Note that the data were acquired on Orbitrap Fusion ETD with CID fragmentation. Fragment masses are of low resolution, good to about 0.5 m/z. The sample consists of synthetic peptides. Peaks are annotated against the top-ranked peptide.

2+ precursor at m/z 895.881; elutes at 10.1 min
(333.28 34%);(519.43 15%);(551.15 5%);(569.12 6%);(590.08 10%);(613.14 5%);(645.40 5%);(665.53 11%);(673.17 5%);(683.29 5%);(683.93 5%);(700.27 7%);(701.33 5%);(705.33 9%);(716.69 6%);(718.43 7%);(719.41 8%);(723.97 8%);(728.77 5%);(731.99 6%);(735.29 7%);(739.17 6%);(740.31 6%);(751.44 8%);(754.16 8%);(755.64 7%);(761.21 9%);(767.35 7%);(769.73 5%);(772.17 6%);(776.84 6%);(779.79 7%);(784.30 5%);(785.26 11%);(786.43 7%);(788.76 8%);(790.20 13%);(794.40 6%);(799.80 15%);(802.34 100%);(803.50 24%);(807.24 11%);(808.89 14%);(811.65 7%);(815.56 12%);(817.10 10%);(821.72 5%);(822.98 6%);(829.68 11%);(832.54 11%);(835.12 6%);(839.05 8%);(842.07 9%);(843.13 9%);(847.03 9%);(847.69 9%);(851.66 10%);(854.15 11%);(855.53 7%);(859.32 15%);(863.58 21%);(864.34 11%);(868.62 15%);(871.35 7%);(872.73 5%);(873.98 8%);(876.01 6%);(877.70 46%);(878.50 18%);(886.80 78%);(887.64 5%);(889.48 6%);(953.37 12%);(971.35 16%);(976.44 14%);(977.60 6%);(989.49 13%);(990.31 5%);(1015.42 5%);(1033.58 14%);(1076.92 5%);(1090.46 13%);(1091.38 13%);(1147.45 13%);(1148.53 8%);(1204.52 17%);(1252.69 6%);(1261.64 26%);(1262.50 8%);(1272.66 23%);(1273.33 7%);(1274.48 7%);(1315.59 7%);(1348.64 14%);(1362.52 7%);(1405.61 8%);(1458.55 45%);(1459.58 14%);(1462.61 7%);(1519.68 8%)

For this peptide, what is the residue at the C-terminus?
Arginine, R.

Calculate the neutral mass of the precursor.
1789.747 Da; that is (m/z − 1.00728) times 2.

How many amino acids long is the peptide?
Number of residues: 22.

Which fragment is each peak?
333.28: y3
519.43: y5
683.29: b10-18
705.33: y7
731.99: y18^2+
740.31: b11-18
802.34: y8
803.50: y8 M+1
808.89: y20^2+
815.56: b12
886.80: precursor-18^2+
889.48: y9
971.35: b14-18
976.44: y10
977.60: y10 M+1
989.49: b14
990.31: b14 M+1
1015.42: y11-18
1033.58: y11
1090.46: y12
1147.45: y13
1148.53: y13 M+1
1204.52: y14
1261.64: y15
1262.50: y15 M+1
1272.66: b17
1315.59: a18
1348.64: y16
1405.61: y17
1458.55: b19
1459.58: b19 M+1
1462.61: y18
1519.68: y19

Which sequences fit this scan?
SSPGGGSGGGGGSSPGEADTGR
Estimated confidence: 0.99

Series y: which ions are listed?
y3, y5, y7, y8, y9, y10, y11, y12, y13, y14, y15, y16, y17, y18, y19 and y20.

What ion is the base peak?
Peak m/z 802.34 -> y8: the last 8 residues (PGEADTGR), charge 1+.